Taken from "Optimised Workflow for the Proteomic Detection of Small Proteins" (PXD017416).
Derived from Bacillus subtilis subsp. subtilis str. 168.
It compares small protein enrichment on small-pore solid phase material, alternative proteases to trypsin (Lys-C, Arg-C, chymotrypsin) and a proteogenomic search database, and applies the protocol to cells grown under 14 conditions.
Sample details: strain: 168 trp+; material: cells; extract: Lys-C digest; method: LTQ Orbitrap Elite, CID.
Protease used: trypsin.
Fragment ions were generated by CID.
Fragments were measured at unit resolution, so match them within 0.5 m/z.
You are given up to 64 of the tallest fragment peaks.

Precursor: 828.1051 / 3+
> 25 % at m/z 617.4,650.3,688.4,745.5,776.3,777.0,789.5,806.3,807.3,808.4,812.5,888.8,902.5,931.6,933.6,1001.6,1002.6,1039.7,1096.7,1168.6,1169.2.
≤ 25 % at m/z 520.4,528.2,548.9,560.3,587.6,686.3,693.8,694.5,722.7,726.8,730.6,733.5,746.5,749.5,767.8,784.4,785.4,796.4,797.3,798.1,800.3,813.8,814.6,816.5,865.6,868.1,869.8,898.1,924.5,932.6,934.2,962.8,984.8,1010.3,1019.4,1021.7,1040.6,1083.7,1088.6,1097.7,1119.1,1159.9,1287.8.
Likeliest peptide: [Carbamyl]-AYGLNKVIVSTYQAVSGAGNEAVK
Match probability: 60%
Lower-ranked matches: AYGLNK[Carbamyl]VIVSTYQAVSGAGNEAVK (10%)
These differ only in where the modification sits.
Peaks accounted for, taking the likeliest candidate: y5 560.3; y6 617.4; y7 688.4; y8 745.5; y8 13C 746.5; b14^2 776.3; b7 789.5; b16^2 869.8; b17^2 898.1; b8 902.5; y10 931.6; y10 13C 932.6; b18^2 933.6; b9 1001.6; y11 1002.6; b21^2 1083.7; b10 1088.6; b22^2 1119.1; b23^2 1168.6